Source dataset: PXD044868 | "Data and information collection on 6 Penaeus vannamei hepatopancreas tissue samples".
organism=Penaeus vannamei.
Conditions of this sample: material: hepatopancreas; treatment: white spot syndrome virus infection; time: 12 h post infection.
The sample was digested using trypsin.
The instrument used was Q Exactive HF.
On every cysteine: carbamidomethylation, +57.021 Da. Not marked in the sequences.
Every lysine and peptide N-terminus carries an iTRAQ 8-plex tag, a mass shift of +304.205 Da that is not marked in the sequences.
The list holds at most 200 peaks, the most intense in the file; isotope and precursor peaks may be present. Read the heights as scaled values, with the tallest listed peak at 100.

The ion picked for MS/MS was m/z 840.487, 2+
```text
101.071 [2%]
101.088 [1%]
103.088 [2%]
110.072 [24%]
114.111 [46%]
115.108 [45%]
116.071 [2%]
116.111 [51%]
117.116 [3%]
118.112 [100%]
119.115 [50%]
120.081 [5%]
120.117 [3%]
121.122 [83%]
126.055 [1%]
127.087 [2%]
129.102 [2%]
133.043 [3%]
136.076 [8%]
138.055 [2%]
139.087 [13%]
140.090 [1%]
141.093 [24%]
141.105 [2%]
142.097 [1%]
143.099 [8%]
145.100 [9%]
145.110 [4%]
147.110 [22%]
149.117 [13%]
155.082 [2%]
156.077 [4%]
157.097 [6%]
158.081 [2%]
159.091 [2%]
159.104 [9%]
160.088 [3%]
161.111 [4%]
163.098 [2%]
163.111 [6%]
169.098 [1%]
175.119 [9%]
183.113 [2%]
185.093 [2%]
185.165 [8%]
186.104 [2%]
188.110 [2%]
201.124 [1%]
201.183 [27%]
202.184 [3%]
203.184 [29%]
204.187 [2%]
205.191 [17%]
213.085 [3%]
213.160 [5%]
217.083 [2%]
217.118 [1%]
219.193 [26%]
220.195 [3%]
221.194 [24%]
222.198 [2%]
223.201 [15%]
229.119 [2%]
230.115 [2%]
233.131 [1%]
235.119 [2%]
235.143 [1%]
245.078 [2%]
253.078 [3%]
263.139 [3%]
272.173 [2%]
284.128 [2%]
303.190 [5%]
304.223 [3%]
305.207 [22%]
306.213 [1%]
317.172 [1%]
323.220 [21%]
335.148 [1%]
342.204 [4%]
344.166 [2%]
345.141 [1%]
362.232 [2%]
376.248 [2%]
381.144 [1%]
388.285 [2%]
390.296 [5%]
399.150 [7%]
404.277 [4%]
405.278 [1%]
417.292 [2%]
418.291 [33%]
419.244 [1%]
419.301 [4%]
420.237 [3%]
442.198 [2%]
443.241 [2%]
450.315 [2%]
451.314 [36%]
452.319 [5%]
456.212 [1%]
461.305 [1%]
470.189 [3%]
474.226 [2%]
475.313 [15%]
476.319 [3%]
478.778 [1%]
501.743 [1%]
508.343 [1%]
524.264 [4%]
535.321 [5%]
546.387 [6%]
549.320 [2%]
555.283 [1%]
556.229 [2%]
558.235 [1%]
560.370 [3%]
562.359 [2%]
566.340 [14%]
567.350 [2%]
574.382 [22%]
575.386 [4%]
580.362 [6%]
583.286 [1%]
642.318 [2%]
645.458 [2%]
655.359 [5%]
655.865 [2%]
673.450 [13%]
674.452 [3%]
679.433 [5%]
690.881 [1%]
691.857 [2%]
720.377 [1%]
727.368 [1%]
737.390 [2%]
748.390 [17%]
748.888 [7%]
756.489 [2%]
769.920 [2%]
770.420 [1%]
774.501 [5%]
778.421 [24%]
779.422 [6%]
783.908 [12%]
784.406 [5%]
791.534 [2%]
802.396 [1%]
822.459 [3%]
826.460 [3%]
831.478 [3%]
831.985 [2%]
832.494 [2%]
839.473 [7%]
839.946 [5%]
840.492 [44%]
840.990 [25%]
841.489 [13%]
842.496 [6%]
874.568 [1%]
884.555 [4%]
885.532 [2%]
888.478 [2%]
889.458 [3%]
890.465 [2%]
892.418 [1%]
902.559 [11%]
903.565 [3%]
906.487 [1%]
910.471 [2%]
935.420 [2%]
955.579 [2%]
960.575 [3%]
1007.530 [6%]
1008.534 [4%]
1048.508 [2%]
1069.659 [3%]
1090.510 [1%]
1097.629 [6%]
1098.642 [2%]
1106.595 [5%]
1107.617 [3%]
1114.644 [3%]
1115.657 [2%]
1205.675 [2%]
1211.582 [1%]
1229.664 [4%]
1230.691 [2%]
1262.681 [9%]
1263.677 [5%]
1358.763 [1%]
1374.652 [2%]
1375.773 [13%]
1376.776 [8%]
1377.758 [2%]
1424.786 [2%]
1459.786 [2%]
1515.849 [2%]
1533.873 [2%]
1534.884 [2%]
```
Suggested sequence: IGVVTQPDDK
Certainty: 99%
Mods: only the fixed ones
Chemical formula: C60[13C]14H126N18[15N]2O23
Share of listed intensity explained: 52%
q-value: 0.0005
Protein match: Peptidase M28 domain-containing protein (C7M84_012066, A0A423SZU1)
Location: 242-251
Termini: one end was not made by the enzyme
Peak annotations: 118.112 is reporter, 121.122 is reporter, 116.111 is reporter, 119.115 is reporter, 114.111 is reporter, 115.108 is reporter, 840.492 is parent++, 451.314 is y1, 418.291 is b1, 840.990 is parent++ 13C, 778.421 is y4, 574.382 is b3, 475.313 is b2, 566.340 is y2, 841.489 is parent++ 13C2, 673.450 is b4, 902.559 is b6, 1262.681 is y9, 1097.629 is b8-NH3, 779.422 is y4 13C, 546.387 is a3, 1007.530 is y6, 390.296 is a1, 774.501 is b5, 1106.595 is y7, 1263.677 is y9 13C, 452.319 is y1 13C, 1008.534 is y6 13C, 1229.664 is b9, 575.386 is b3 13C, 884.555 is b6-H2O, 120.117 is reporter, 674.452 is b4 13C, 117.116 is reporter, 889.458 is y5-NH3, 1114.644 is b8, 903.565 is b6 13C, 476.319 is b2 13C, 831.478 is parent-H2O++, 1098.642 is b8-NH3 13C, 549.320 is y2-NH3, 101.071 is imm Q, 756.489 is b5-H2O, 888.478 is y5-H2O, 831.985 is parent-H2O++ 13C, 885.532 is b6-NH3, 832.494 is parent-H2O++ 13C2, 645.458 is a4, 1205.675 is y8, 890.465 is y5-NH3 13C, 906.487 is y5